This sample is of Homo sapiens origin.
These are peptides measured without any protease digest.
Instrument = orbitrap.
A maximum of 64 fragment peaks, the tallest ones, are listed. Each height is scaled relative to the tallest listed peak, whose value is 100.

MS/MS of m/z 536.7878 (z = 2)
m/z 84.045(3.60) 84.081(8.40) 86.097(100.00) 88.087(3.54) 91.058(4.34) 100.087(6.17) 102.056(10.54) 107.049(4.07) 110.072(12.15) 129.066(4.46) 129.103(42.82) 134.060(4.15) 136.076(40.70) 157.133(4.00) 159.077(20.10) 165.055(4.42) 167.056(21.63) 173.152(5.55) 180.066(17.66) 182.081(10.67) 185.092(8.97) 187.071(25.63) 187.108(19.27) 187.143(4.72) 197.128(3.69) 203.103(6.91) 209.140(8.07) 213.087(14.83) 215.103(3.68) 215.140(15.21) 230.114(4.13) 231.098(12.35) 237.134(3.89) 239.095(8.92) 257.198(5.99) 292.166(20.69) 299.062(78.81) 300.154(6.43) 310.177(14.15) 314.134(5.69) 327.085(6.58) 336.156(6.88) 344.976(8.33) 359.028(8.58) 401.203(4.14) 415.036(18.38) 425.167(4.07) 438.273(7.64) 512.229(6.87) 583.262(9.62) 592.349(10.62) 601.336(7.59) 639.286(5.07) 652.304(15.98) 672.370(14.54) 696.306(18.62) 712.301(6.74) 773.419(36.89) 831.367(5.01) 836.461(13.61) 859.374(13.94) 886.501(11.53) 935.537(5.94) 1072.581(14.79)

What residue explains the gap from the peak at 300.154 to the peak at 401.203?
The observed gap, 101.049, agrees with the residue mass of threonine (T), 101.048.

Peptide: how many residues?
9 residues.

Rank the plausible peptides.
DAITAYKKY
Conf.: 99%
Lower-ranked matches: nothing close

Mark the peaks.
m/z 84.081: K-NH3 immonium
m/z 86.097: L/I immonium
m/z 136.076: Y immonium
m/z 159.077: a2
m/z 182.081: y1
m/z 187.071: b2
m/z 292.166: y2-H2O
m/z 300.154: b3
m/z 310.177: y2
m/z 336.156: internal TAY
m/z 401.203: b4
m/z 438.273: y3
m/z 601.336: y4
m/z 672.370: y5
m/z 773.419: y6
m/z 886.501: y7

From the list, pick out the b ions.
b2, b3 and b4.

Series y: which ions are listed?
y1, y2, y3, y4, y5, y6 and y7.

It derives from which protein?
Polymerase delta-interacting protein 3 (POLDIP3, Q9BY77), residues 326 to 334.